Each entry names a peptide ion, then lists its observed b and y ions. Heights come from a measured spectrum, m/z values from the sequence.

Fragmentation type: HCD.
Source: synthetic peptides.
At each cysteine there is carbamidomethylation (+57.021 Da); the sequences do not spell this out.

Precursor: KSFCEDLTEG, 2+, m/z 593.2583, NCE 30
205.082: 0.302 = y2
306.130: 0.302 = y3
363.203: 0.094 = b3
384.155: 0.151 = b6^2+
491.221: 0.226 = b8^2+
523.233: 0.151 = b4
652.276: 0.264 = b5
767.303: 1.000 = b6
880.387: 0.887 = b7
981.435: 0.830 = b8

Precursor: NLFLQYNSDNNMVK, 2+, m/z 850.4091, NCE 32
147.113: 0.190 = y1
228.134: 0.550 = b2
246.181: 0.090 = y2
375.203: 1.000 = b3
377.222: 0.050 = y3
488.287: 0.060 = b4
491.265: 0.080 = y4
605.308: 0.160 = y5
606.769: 0.030 = y10^2+
616.345: 0.030 = b5
720.334: 0.100 = y6
807.367: 0.110 = y7
921.409: 0.290 = y8
1084.473: 0.410 = y9
1212.531: 0.180 = y10
1325.615: 0.190 = y11
1472.684: 0.120 = y12

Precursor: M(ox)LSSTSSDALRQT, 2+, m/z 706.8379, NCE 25
120.066: 0.010 = y1
248.124: 0.100 = y2
261.127: 1.000 = b2
348.159: 0.370 = b3
404.225: 0.270 = y3
435.191: 0.120 = b4
517.309: 0.130 = y4
533.262: 0.010 = y10^2+
536.238: 0.060 = b5
576.778: 0.040 = y11^2+
583.280: 0.050 = b11^2+
588.346: 0.170 = y5
623.271: 0.040 = b6
633.320: 0.070 = y12^2+
647.309: 0.260 = b12^2+
703.373: 0.180 = y6
710.303: 0.020 = b7
790.405: 0.330 = y7
825.329: 0.050 = b8
877.437: 0.480 = y8
896.367: 0.030 = b9
978.485: 0.440 = y9
1009.451: 0.050 = b10
1065.517: 0.540 = y10
1152.549: 0.820 = y11
1165.552: 0.110 = b11
1265.633: 0.050 = y12

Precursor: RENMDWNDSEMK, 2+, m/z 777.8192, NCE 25
147.113: 0.250 = y1
278.153: 0.750 = y2
494.228: 0.500 = y4
646.261: 0.750 = b5
909.377: 0.500 = y7
1061.411: 0.500 = b8
1277.485: 1.000 = b10
1408.526: 0.250 = b11

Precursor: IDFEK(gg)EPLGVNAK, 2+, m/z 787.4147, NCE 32
147.113: 0.120 = y1
218.150: 0.080 = y2
229.118: 0.190 = b2
332.193: 0.240 = y3
376.187: 0.080 = b3
431.261: 0.050 = y4
488.283: 0.250 = y5
505.229: 0.050 = b4
535.304: 0.080 = y9^2+
599.825: 0.030 = y10^2+
601.367: 0.060 = y6
673.359: 0.060 = y11^2+
698.420: 1.000 = y7
730.873: 0.080 = y12^2+
747.367: 0.050 = b5
827.462: 0.320 = y8
876.410: 0.070 = b6
1069.600: 0.210 = y9
1086.547: 0.020 = b8
1143.568: 0.020 = b9
1198.643: 0.100 = y10
1345.711: 0.040 = y11

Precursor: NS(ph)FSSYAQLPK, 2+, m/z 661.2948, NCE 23
147.113: 0.060 = y1
244.166: 0.800 = y2
282.049: 0.250 = b2
357.250: 0.290 = y3
429.117: 0.080 = b3
485.308: 0.150 = y4
516.149: 0.080 = b4
520.774: 0.030 = y9^2+
556.345: 0.360 = y5
603.181: 0.030 = b5
719.409: 0.270 = y6
806.441: 0.470 = y7
893.473: 1.000 = y8
965.340: 0.060 = b8
1040.541: 0.270 = y9
1078.424: 0.190 = b9

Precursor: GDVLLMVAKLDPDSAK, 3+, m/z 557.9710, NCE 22
173.056: 0.060 = b2
259.134: 0.020 = y5^2+
272.124: 0.240 = b3
385.208: 0.110 = b4
437.237: 0.030 = y8^2+
464.270: 0.020 = b9^2+
472.756: 0.040 = y9^2+
498.292: 0.080 = b5
517.262: 0.140 = y5
522.290: 0.110 = y10^2+
587.810: 0.460 = y11^2+
629.333: 0.030 = b6
632.289: 0.040 = y6
644.352: 0.910 = y12^2+
700.895: 1.000 = y13^2+
728.401: 0.020 = b7
745.373: 0.050 = y7
750.429: 0.350 = y14^2+
799.438: 0.020 = b8
944.505: 0.010 = y9

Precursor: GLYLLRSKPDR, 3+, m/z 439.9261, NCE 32
171.113: 0.060 = b2
175.119: 0.220 = y1
194.103: 0.010 = y3^2+
334.176: 0.020 = b3
379.717: 0.020 = y6^2+
387.199: 0.090 = y3
436.259: 0.160 = y7^2+
492.801: 0.360 = y8^2+
574.333: 1.000 = y9^2+
602.326: 0.040 = y5

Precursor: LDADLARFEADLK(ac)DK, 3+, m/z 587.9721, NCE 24
229.118: 0.210 = b2
262.140: 0.010 = y2
300.155: 0.030 = b3
415.182: 0.030 = b4
432.245: 0.020 = y3
516.261: 0.010 = b9^2+
528.266: 0.010 = b5
545.329: 0.030 = y4
582.306: 0.050 = y9^2+
617.825: 0.160 = y10^2+
660.356: 0.020 = y5
674.367: 0.190 = y11^2+
731.393: 0.040 = y6
731.880: 0.230 = y12^2+
767.399: 1.000 = y13^2+
824.912: 0.670 = y14^2+

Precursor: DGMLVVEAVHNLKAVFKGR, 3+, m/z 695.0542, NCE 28
173.056: 0.010 = b2
175.119: 0.010 = y1
232.140: 0.020 = y2
304.096: 0.440 = b3
360.235: 0.010 = y3
403.256: 0.020 = y7^2+
417.180: 0.260 = b4
507.304: 0.030 = y4
516.249: 0.140 = b5
516.819: 0.030 = y9^2+
585.349: 0.100 = y10^2+
606.372: 0.020 = y5
615.317: 0.020 = b6
634.883: 0.070 = y11^2+
670.401: 0.160 = y12^2+
677.409: 0.050 = y6
734.923: 0.380 = y13^2+
784.457: 1.000 = y14^2+
805.504: 0.030 = y7
833.991: 0.760 = y15^2+
862.464: 0.010 = b16^2+
890.533: 0.290 = y16^2+
918.588: 0.010 = y8
956.053: 0.020 = y17^2+
1032.631: 0.020 = y9
1169.690: 0.020 = y10

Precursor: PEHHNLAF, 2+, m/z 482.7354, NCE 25
166.086: 0.200 = y1
227.103: 0.040 = b2
237.123: 0.150 = y2
308.135: 0.180 = b5^2+
364.162: 0.030 = b3
364.677: 0.710 = b6^2+
400.196: 1.000 = b7^2+
501.220: 0.050 = b4
601.309: 0.030 = y5
615.263: 0.100 = b5
728.347: 0.170 = b6
738.368: 0.050 = y6
799.385: 0.160 = b7
867.411: 0.030 = y7